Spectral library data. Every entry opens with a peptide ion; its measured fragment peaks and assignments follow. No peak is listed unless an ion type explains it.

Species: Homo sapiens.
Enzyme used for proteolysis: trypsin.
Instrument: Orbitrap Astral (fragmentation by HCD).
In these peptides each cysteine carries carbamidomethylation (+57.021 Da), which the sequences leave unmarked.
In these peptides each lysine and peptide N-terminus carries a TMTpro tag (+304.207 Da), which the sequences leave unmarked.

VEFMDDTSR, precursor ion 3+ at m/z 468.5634
m_z 871.354; ab 53; annotation y7
m_z 724.291; ab 90; annotation y6
m_z 680.391; ab 645; annotation b3
m_z 652.402; ab 142; annotation a3
m_z 593.252; ab 730; annotation y5
m_z 575.239; ab 140; annotation y5-H2O
m_z 533.322; ab 999; annotation b2
m_z 505.331; ab 183; annotation a2
m_z 478.224; ab 173; annotation y4
m_z 461.198; ab 44; annotation y4-NH3
m_z 460.215; ab 66; annotation y4-H2O
m_z 404.283; ab 465; annotation b1
m_z 376.287; ab 93; annotation a1
m_z 363.197; ab 333; annotation y3
m_z 362.648; ab 52; annotation y6++
m_z 345.189; ab 64; annotation y3-H2O
m_z 305.213; ab 110; annotation whole tag
m_z 245.123; ab 46; annotation y2-NH3
m_z 175.119; ab 173; annotation y1
m_z 158.091; ab 104; annotation y1-NH3
m_z 120.081; ab 667; annotation imm F
Confidence in the match: firm

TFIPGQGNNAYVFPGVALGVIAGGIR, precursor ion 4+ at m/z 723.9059
m_z 1179.717; ab 257; annotation y13
m_z 948.541; ab 108; annotation b6
m_z 926.574; ab 200; annotation y10
m_z 855.537; ab 170; annotation y9
m_z 742.453; ab 588; annotation y8
m_z 685.433; ab 94; annotation y7
m_z 666.416; ab 999; annotation b3
m_z 638.420; ab 176; annotation a3
m_z 586.367; ab 308; annotation y6
m_z 553.330; ab 566; annotation b2
m_z 525.334; ab 142; annotation a2
m_z 473.282; ab 451; annotation y5
m_z 406.259; ab 160; annotation b1
m_z 402.245; ab 232; annotation y4
m_z 325.185; ab 192; annotation internal PGVA
m_z 283.139; ab 240; annotation internal PGQ
m_z 254.150; ab 168; annotation internal PGV
m_z 175.118; ab 130; annotation y1
m_z 155.081; ab 282; annotation internal PG
m_z 136.076; ab 129; annotation imm Y
m_z 120.080; ab 231; annotation imm F
Confidence in the match: firm

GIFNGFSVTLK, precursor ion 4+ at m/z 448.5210
m_z 793.451; ab 54; annotation b5
m_z 665.448; ab 95; annotation y3
m_z 564.405; ab 135; annotation y2
m_z 475.318; ab 560; annotation b2
m_z 451.321; ab 834; annotation y1
m_z 362.233; ab 280; annotation b1
m_z 319.138; ab 237; annotation internal FNG
m_z 120.080; ab 999; annotation imm F
Confidence in the match: firm